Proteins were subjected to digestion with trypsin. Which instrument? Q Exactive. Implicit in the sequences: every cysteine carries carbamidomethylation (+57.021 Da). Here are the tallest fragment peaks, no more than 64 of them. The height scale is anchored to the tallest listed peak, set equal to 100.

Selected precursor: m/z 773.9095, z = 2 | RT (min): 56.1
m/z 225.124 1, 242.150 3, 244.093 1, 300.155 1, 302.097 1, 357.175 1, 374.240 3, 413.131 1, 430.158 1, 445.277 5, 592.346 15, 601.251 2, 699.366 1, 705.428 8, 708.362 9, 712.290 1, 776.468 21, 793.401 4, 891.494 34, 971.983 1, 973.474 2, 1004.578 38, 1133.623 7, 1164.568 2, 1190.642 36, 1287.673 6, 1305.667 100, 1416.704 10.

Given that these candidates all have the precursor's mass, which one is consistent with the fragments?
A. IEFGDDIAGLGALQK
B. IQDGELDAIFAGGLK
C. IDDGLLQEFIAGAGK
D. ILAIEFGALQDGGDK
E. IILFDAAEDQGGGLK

Best fit: B

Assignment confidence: very high
Peak annotations:
m/z 225.124: b2-NH3
m/z 242.150: b2
m/z 244.093: int QD
m/z 300.155: int GEL
m/z 302.097: int DGE
m/z 357.175: b3
m/z 374.240: y4
m/z 430.158: int QDGE
m/z 445.277: y5
m/z 592.346: y6
m/z 705.428: y7
m/z 708.362: y14-H2O++
m/z 776.468: y8
m/z 891.494: y9
m/z 1004.578: y10
m/z 1133.623: y11
m/z 1190.642: y12
m/z 1305.667: y13
m/z 1416.704: y14-NH3